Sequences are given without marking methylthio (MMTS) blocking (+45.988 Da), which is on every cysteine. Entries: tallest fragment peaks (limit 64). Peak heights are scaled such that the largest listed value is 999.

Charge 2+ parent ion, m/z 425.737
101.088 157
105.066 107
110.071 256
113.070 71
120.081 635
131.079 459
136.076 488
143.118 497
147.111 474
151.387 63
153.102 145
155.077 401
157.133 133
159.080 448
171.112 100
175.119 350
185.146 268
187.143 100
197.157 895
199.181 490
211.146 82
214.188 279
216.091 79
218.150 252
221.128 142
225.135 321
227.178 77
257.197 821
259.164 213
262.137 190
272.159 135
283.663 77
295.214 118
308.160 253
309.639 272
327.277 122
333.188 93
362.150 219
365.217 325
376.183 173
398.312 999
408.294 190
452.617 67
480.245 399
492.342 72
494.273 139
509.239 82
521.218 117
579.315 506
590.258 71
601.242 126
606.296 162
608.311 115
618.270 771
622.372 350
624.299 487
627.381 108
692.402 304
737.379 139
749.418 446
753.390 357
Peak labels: 120.08 -> imm(F), 579.32 -> y5, 147.11 -> y1, 749.42 -> y7, 480.25 -> y4, 365.22 -> y3, 692.40 -> y6, 218.15 -> y2, 272.16 -> b3
Peptide: TGLVDFAK
Certainty: firm
Other possibilities: nothing close
Theoretical neutral mass: 849.4596 Da; Backbone bonds with an ion: 7 of 7; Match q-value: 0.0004; Measured neutral mass: 849.459 Da; Residues whose order the peaks leave open: none

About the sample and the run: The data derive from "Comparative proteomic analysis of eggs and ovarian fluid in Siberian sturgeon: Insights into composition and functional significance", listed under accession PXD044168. The sample was prepared from Acipenser baerii. Comparative proteomic study of eggs and ovarian fluid collected from the same five hormonally stimulated Siberian sturgeon females in the spawning season. The aim was to characterise the protein composition of both materials and identify differentially abundant proteins and their functions. Protease: trypsin. The measurements were made on Orbitrap Exploris 480.